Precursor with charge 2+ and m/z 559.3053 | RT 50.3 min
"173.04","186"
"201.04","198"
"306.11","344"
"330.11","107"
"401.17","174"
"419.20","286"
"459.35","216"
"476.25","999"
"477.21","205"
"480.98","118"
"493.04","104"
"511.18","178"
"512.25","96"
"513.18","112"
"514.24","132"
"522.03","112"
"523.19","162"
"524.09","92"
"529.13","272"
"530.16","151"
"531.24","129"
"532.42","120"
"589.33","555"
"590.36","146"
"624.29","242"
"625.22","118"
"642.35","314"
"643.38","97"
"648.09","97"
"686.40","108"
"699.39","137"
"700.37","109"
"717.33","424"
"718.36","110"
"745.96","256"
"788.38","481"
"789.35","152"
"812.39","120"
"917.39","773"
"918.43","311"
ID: SIEAQLGIMR
Assignment confidence: 99%
Could also be: nothing close
Formula: C47H84N14O15S | Theoretical neutral mass: 1116.5961 Da | Protein: Uncharacterized protein (TCDM_08062, V5D922) | Taxon: Trypanosoma cruzi | Order not fixed by the main ion series: S1-I2, M9-R10
Assignments: 306.11 [y2] | 419.20 [y3] | 476.25 [y4] | 589.33 [y5] | 717.33 [y6] | 788.38 [y7] | 917.39 [y8] | 459.35 [y8^2+] | 201.04 [b2] | 330.11 [b3] | 401.17 [b4] | 529.13 [b5] | 642.35 [b6] | 699.39 [b7] | 812.39 [b8] | 511.18 [b5-H2O] | 624.29 [b6-H2O] | 173.04 [a2] | 477.21 [y4 isotope] | 590.36 [y5 isotope] | 625.22 [b6-H2O isotope] | 643.38 [b6 isotope] | 718.36 [y6 isotope] | 789.35 [y7 isotope] | 918.43 [y8 isotope]

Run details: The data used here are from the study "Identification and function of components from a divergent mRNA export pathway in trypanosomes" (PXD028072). Sample from Trypanosoma cruzi Dm28c. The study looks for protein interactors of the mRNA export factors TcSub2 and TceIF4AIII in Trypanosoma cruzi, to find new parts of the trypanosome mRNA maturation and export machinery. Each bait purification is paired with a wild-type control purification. Experimental condition: strain: Dm28c; genotype: wild type. Protease used: trypsin. Which instrument? LTQ Orbitrap XL ETD. The fragment scans are low resolution (about ±0.5 m/z).